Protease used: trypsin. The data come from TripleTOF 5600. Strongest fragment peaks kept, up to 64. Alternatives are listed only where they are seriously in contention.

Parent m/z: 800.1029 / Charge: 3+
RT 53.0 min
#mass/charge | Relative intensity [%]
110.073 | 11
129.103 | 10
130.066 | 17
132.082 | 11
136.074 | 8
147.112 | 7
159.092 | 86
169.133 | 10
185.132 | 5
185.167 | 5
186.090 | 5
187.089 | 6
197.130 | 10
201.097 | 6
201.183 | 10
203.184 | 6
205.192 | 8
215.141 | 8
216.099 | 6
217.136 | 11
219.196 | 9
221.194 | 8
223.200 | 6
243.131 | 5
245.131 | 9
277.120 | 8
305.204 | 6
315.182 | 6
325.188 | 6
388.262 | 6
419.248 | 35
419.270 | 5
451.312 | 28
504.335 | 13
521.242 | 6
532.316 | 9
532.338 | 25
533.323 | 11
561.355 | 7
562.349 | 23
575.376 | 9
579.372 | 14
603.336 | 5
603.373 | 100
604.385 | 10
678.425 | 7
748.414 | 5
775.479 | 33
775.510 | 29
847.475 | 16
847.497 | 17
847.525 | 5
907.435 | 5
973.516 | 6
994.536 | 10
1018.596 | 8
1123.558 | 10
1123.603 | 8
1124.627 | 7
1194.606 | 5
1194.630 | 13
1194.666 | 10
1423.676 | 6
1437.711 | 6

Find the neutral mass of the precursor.
2397.287 Da, where the mass equals 3 times (m/z − 1.00728).

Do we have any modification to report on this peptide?
The answer is yes: an iTRAQ 8-plex tag on the N-terminus and an iTRAQ 8-plex tag on K15.

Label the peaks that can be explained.
451.312 = y_1; 579.372 = y_2; 775.510 = y_4; 1018.596 = y_6; 419.248 = b_1; 532.338 = b_2; 603.373 = b_3; 847.497 = b_5; 1123.603 = b_7; 1194.630 = b_8; 1437.711 = b_10; 562.349 = y_2-NH3; 504.335 = a_2; 575.376 = a_3; 325.188 = PVQ internal; 159.092 = imm W

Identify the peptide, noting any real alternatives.
(itraq8)-NLAPFFEAWGWPVQK(itraq8)
Probability correct: 0.99

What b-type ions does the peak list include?
b1, b2, b3, b5, b7, b8 and b10.